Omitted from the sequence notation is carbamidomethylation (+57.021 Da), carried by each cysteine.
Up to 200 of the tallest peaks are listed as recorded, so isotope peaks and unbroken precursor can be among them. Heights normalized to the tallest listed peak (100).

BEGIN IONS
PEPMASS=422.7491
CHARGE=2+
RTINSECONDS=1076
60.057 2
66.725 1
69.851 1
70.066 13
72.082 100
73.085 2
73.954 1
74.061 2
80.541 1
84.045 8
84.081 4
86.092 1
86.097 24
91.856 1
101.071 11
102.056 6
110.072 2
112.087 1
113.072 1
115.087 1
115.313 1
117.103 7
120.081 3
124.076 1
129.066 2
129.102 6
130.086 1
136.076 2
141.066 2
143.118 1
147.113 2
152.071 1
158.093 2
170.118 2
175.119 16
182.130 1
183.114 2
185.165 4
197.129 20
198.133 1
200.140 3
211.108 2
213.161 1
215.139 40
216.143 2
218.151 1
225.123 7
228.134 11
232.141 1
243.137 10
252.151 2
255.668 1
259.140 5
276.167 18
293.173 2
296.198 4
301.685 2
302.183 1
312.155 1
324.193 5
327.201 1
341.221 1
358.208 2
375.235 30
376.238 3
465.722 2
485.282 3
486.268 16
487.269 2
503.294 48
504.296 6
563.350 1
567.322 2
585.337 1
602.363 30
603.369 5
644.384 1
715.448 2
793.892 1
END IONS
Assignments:
175.119: y1
276.167: y2
375.235: y3
503.294: y4
252.151: y4^2
602.363: y5
301.685: y5^2
715.448: y6
243.137: b2
158.093: y1-NH3
259.140: y2-NH3
358.208: y3-NH3
485.282: y4-H2O
486.268: y4-NH3
585.337: y5-NH3
293.173: y5-NH3^2
225.123: b2-H2O
324.193: b3-H2O
102.056: a1
215.139: a2
185.165: int(LV-CO)
200.140: int(VQ-CO)
213.161: int(LV)
228.134: int(VQ)
327.201: int(VQV)
341.221: int(LVQ)
72.082: immonium V
74.061: immonium T
84.045: immonium E-H2O
86.097: immonium L/I
101.071: immonium Q
112.087: immonium R-NH3
73.085: immonium V 13C
216.143: a2 13C
302.183: y5^2 13C
376.238: y3 13C
487.269: y4-NH3 13C
504.296: y4 13C
603.369: y5 13C
Proposed sequence: ELVQVTR [99%]
Modified residues: none; Chemical formula: C36H65N11O12; Calculated mass: 843.4814 Da; Intensity explained: 81%; Bond coverage: 6 of 6; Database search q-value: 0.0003; From protein: Fructose-1,6-bisphosphate aldolase, class II (fba, B0MEJ1); Position in protein: 120-126; Precursor neutral mass: 843.484 Da; Residues the ladder does not order: none

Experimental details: The study covers Anaerostipes caccae and Pseudoramibacter alactolyticus. Digest: trypsin. Spectra were recorded on Q Exactive using HCD fragmentation.